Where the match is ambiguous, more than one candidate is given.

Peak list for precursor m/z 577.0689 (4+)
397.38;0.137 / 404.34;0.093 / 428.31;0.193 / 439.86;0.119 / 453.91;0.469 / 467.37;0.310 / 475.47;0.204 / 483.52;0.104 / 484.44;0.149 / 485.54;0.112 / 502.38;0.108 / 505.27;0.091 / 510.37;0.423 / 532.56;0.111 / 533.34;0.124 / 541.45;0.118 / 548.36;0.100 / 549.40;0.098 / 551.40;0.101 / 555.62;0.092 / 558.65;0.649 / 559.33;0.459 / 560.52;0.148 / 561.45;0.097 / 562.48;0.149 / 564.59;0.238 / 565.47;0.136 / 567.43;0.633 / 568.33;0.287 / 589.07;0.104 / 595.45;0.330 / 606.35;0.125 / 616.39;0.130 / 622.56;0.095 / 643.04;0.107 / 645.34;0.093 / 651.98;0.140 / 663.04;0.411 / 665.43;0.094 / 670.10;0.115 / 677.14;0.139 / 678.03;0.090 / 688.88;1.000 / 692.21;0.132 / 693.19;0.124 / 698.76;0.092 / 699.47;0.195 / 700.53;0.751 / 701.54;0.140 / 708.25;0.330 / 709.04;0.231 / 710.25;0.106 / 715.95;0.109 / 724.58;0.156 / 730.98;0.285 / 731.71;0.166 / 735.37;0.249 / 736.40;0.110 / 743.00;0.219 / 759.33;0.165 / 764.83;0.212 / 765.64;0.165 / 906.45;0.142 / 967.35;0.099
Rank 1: IKLEGHDLPADLPDHLIPPSK (99%)
Modifications: none; Chemical formula: C105H169N27O31; Monoisotopic mass: 2304.2478 Da; Precursor error: -0.6 ppm; Matched intensity: 33%; Cleavages seen: 5 of 20; From protein: EH domain-containing protein 1 (CGI_10005813, K1PWB9); Organism: Magallana gigas; Order not fixed by the main ion series: I1-K2, L3-E4, G5-A10, L12-I17, P18-K21
Explained peaks: y4 = 428.31, y10++ = 558.65, y11++ = 616.39, y19+++ = 688.88, b4 = 484.44, b11++ = 595.45, b7++ or b11+++ = 397.38, b8++ or y8++ = 453.91, b9++ or y9++ = 502.38, y5 or b5 = 541.45, y12++ or b12++ = 651.98, y13++ or b13++ = 700.53, y8 or b8 = 906.45

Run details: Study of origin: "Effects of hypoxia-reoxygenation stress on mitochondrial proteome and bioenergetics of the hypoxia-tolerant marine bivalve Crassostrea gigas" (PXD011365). Organism: Magallana gigas. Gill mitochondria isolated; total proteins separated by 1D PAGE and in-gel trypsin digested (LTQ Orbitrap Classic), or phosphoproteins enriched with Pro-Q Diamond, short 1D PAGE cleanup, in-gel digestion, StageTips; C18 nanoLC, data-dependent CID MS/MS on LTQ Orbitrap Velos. Experimental condition: material: gill mitochondria; extract: phosphoprotein-enriched mitochondrial proteins. Enzymatic digestion was performed using trypsin. Fragments were measured at unit resolution, so match them within 0.5 m/z.